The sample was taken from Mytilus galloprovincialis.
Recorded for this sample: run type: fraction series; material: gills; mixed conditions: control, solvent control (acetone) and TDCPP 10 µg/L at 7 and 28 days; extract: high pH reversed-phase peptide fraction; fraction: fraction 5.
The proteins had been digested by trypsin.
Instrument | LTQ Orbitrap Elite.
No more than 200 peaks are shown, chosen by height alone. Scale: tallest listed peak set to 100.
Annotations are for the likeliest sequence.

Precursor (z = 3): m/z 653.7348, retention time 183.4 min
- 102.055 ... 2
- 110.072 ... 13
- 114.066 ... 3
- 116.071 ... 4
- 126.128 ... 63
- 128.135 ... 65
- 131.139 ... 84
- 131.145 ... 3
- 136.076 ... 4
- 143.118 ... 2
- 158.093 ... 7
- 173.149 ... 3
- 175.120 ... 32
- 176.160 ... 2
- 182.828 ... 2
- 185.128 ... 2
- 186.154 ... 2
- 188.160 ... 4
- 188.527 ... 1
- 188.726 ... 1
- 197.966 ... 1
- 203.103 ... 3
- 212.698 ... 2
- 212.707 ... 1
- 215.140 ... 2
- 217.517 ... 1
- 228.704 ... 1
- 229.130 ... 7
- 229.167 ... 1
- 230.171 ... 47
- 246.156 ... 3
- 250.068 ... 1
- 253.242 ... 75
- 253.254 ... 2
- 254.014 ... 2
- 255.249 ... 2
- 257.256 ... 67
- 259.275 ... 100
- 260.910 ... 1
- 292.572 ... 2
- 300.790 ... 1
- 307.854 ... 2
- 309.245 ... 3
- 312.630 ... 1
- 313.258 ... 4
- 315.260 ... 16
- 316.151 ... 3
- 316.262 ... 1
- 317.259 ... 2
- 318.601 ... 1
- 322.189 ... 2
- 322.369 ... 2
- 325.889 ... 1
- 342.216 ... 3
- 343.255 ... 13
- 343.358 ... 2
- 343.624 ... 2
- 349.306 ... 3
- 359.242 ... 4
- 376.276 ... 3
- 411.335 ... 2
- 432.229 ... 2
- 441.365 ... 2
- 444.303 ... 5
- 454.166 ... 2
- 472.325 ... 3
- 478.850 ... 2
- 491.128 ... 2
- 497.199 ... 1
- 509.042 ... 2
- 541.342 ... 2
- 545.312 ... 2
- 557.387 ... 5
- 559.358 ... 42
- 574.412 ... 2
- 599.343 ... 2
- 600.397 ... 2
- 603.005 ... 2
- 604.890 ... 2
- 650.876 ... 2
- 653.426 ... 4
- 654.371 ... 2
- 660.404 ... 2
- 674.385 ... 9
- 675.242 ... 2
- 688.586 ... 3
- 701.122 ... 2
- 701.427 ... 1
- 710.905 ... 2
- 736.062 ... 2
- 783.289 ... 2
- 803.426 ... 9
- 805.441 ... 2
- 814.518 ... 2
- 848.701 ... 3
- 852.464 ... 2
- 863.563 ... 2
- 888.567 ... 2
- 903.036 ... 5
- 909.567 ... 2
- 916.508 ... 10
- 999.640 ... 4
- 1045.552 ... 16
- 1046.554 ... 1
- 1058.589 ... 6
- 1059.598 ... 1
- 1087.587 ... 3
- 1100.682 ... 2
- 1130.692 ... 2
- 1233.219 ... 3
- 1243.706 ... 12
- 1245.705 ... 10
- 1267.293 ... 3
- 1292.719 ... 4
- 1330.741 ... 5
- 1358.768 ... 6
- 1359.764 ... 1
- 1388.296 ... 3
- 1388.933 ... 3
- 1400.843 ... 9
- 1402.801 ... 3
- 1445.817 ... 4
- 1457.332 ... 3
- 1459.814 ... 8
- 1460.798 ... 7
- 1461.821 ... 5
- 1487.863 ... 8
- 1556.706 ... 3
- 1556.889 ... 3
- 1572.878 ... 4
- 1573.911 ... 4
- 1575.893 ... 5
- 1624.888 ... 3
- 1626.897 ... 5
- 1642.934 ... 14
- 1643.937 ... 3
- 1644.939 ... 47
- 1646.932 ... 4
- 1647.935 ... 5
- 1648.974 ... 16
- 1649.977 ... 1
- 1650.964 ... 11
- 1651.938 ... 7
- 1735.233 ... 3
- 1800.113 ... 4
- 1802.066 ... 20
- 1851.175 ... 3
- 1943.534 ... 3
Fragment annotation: imm. E at 102.055, tag reporter at 126.128, tag reporter at 128.135, tag reporter at 131.139, tag reporter at 131.145, y_1-NH3 at 158.093, y_1 at 175.120, y_2-NH3 at 229.130, cleaved tag at 230.171, y_2 at 246.156, a_1 at 315.260, int(DSL) at 316.151, a_1 iso1 at 316.262, y_3-NH3 at 342.216, b_1 at 343.255, y_3 at 359.242, b_2 at 444.303, y_4 at 472.325, y_5-H2O at 541.342, b_3 at 557.387, y_5 at 559.358, int(LK(tmt)E) at 600.397, y_6 at 674.385, y_7 at 803.426, y_8 at 916.508, y_9 at 1045.552, y_9 iso1 at 1046.554, b_8 at 1400.843, y_10 at 1402.801, b_9 at 1487.863
Best candidate: (tmt)-ITLK(tmt)ELEDSLLAR
Conf.: 0.50
Alternatives: (tmt)-ITIK(tmt)ELEDSLLAR, probability 0.50
The sequence fits with Ile and with Leu.